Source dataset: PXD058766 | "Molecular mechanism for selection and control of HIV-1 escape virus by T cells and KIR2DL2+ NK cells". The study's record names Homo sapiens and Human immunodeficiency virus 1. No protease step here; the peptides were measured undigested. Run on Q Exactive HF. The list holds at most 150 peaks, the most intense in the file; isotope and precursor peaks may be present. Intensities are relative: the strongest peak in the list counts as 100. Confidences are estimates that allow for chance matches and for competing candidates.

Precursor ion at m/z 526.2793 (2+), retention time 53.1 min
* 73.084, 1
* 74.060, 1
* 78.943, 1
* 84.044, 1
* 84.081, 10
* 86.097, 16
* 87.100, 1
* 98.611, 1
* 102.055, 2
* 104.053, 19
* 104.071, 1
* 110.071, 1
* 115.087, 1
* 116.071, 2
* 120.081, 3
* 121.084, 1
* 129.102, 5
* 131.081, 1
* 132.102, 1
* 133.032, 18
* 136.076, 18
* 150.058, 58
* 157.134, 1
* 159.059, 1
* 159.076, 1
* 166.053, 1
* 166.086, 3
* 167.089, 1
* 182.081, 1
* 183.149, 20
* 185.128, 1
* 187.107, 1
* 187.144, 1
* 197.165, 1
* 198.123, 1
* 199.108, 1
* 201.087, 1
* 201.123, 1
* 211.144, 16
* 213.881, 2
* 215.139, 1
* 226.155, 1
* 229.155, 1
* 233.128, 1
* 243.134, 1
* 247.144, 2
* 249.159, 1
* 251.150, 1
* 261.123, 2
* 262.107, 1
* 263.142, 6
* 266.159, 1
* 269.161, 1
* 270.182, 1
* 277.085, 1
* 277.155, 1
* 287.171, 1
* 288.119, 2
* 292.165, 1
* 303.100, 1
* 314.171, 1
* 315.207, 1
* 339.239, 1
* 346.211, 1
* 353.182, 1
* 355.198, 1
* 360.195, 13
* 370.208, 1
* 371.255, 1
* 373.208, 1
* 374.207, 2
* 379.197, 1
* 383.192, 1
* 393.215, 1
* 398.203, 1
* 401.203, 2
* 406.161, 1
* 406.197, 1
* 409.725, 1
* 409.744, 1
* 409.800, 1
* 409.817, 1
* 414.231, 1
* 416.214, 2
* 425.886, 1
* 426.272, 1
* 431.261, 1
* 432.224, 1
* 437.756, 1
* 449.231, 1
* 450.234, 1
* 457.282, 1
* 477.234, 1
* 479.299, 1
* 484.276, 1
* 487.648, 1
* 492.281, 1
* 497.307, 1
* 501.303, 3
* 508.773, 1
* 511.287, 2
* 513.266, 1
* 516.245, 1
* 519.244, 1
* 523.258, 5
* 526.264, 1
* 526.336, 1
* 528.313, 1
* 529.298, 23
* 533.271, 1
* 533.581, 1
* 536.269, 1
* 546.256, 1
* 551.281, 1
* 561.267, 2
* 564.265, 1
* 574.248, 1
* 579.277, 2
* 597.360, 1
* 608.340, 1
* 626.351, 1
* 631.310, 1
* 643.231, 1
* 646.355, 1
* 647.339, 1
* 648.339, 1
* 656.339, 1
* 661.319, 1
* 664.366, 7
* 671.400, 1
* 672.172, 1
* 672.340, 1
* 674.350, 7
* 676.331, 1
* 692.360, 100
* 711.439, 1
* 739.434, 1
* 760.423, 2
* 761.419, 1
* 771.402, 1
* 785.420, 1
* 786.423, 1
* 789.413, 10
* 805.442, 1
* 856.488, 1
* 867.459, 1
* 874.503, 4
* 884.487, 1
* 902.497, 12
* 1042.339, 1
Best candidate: KSAEIYPIM
Confidence in the match: 99%
Alternative assignments: none found
Molecular formula: C48H78N10O14S | Protein match: Caspase-1 (CASP1, P29466) | Position in protein: 148-156 | Organism: Homo sapiens | Measured neutral mass: 1050.544 Da | Residues whose order the peaks leave open: K1-A3
Matched peaks:
mz,ion
84.04,immonium E-H2O
84.08,immonium K-NH3
86.10,immonium L/I
87.10,immonium L/I 13C
102.06,immonium E
104.05,immonium M
131.08,int(SA-CO)
136.08,immonium Y
150.06,y1
159.08,int(SA)
183.15,int(PI-CO)
198.12,b2-H2O
199.11,b2-NH3
201.09,int(AE)
211.14,int(PI)
215.14,int(EI-CO)
233.13,int(YP-CO)
243.13,int(EI)
249.16,int(IY-CO)
261.12,int(YP)
263.14,y2
269.16,b3-H2O
277.16,int(IY)
287.17,b3
288.12,int(SAE)
314.17,int(AEI)
360.20,y3
374.21,int(IYP)
398.20,b4-H2O
401.20,int(SAEI)
406.20,int(EIY)
416.21,b4
477.23,int(AEIY)
501.30,a5
511.29,b5-H2O
523.26,y4
529.30,b5
664.37,a6
674.35,b6-H2O
692.36,b6
761.42,a7
771.40,b7-H2O
789.41,b7
874.50,a8
884.49,b8-H2O
902.50,b8